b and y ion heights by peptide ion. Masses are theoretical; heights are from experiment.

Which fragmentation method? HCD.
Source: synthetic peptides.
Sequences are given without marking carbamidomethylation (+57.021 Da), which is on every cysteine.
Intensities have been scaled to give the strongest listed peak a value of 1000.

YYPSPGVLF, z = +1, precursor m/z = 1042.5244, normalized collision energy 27
279.170 = 23 y2
327.134 = 87 b2
378.239 = 8 y3
424.187 = 21 b3
435.260 = 4 y4
511.219 = 23 b4
532.313 = 1000 y5
608.271 = 9 b5
619.345 = 50 y6
716.398 = 683 y7
764.361 = 163 b7
877.445 = 95 b8
879.461 = 51 y8

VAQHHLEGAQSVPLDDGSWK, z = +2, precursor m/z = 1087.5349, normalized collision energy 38
147.113 = 65 y1
333.192 = 269 y2
420.224 = 79 y3
436.230 = 176 b4
477.246 = 380 y4
573.289 = 338 b5
592.273 = 273 y5
686.373 = 304 b6
707.299 = 221 y6
815.416 = 222 b7
872.437 = 54 b8
917.436 = 1000 y8
943.474 = 166 b9
1071.533 = 153 b10

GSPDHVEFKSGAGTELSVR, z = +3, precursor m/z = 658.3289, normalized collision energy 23
145.061 = 163 b2
175.119 = 223 y1
499.241 = 240 b9++
542.757 = 440 b10++
593.268 = 444 b6
606.786 = 720 b12++
626.338 = 1000 y12++
690.859 = 753 y13++
704.394 = 161 y6
722.310 = 467 b7
740.394 = 455 y14++
750.342 = 177 b15++
761.415 = 834 y7
808.923 = 544 y15++
889.474 = 410 y9
914.963 = 909 y17++
976.506 = 738 y10
997.474 = 213 b9

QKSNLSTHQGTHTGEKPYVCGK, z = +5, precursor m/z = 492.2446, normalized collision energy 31
147.113 = 229 y1
204.134 = 310 y2
362.178 = 717 y6++
364.165 = 680 y3
380.190 = 158 y10+++
425.877 = 361 y11+++
426.226 = 499 y7++
458.236 = 147 b4
463.233 = 756 y4
478.566 = 122 y13+++
512.762 = 102 b9++
519.258 = 510 y9++
521.252 = 337 y14+++
566.939 = 982 y15+++
569.782 = 982 y10++
600.621 = 678 y16+++
626.297 = 466 y5
629.632 = 831 y17+++
638.311 = 185 y11++
667.327 = 348 y18+++
705.341 = 139 y19+++
717.346 = 292 y13++
723.349 = 1000 y6
781.375 = 323 y14++

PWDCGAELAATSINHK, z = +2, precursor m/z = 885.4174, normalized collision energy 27
284.139 = 725 b2
398.215 = 262 y3
399.166 = 922 b3
559.197 = 241 b4
598.331 = 413 y5
687.255 = 181 b6
699.378 = 229 y6
743.851 = 485 y14++
770.416 = 747 y7
812.365 = 270 b15++
816.298 = 549 b7
836.891 = 637 y15++
841.453 = 862 y8
929.382 = 234 b8
954.537 = 262 y9
1000.419 = 180 b9
1083.579 = 752 y10
1154.616 = 190 y11
1211.638 = 633 y12
1371.669 = 613 y13
1486.663 = 1000 b14
1486.695 = 1000 y14

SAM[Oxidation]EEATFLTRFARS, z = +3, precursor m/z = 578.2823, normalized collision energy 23
159.076 = 191 b2
306.112 = 100 b3
369.206 = 9 y6++
425.748 = 26 y7++
435.154 = 59 b4
499.283 = 65 y8++
549.806 = 184 y9++
564.197 = 48 b5
585.325 = 355 y10++
635.234 = 23 b6
649.846 = 437 y11++
714.367 = 1000 y12++
736.282 = 10 b7
787.885 = 677 y13++
823.404 = 9 y14++

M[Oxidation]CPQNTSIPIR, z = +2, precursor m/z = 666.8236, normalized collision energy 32
175.119 = 185 y1
308.073 = 246 b2
385.256 = 399 y3
498.340 = 52 y4
513.291 = 225 y9++
585.372 = 108 y5
686.420 = 98 y6
800.462 = 208 y7
928.521 = 51 y8
1025.574 = 1000 y9
1185.604 = 43 y10

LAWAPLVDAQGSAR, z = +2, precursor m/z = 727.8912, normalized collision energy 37
175.119 = 97 y1
185.128 = 116 b2
246.156 = 18 y2
333.188 = 14 y3
371.208 = 243 b3
390.210 = 61 y4
442.245 = 149 b4
507.272 = 75 y10++
518.268 = 48 y5
539.298 = 13 b5
542.791 = 7 y11++
589.305 = 458 y6
652.382 = 5 b6
704.332 = 255 y7
803.401 = 286 y8
916.485 = 129 y9
1013.537 = 1000 y10
1084.575 = 157 y11
1270.654 = 35 y12
1341.691 = 6 y13

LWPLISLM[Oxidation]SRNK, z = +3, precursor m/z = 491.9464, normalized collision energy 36
147.113 = 953 y1
300.171 = 601 b2
426.224 = 224 y7++
482.766 = 618 y8++
504.289 = 249 y4
587.834 = 879 y10++
651.324 = 243 y5
764.408 = 260 y6
851.440 = 1000 y7
964.524 = 772 y8